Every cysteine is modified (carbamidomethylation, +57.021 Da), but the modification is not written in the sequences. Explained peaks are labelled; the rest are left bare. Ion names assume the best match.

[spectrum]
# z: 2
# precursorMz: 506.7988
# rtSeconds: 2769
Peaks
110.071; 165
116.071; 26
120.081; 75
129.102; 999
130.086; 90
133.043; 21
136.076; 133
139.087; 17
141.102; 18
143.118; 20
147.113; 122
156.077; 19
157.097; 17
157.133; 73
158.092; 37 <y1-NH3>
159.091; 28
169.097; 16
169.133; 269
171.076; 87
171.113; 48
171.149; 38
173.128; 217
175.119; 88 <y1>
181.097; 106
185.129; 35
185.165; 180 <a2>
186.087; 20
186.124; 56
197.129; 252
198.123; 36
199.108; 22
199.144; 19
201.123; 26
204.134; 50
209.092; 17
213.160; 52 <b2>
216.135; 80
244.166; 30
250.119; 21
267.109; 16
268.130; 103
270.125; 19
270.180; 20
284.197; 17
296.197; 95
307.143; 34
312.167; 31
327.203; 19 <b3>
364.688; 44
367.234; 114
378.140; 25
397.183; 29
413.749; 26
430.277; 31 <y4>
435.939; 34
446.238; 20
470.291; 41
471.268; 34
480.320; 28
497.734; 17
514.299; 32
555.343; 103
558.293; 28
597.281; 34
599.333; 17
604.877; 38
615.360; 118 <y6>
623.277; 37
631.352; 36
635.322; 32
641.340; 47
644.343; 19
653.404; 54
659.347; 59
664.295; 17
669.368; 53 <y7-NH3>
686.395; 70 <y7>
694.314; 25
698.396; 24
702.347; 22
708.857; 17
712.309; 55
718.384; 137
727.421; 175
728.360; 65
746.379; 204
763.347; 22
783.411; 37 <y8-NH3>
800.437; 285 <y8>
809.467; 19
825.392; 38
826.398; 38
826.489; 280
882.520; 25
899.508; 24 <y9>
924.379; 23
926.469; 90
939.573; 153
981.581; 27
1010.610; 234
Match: LVNAGQALAR
How sure: highly likely, 90%
Also possible: none close
PTMs: none
Molecular formula: C43H77N15O13
Monoisotopic mass: 1011.5825 Da
Precursor error: +0.5 ppm
Matched intensity: 14%
Observed mass: 1011.583 Da
Another precursor seems to contribute: SKPVVAIVGRPNVGK/3 at m/z 507.65, with y1 147.11, y2 204.13, b2 216.14, y5 514.30, y7 727.42, y8 826.49, y9 939.57, y10 1010.61

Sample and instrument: Cleaved with trypsin. Acquired on Orbitrap Exploris 480 with HCD.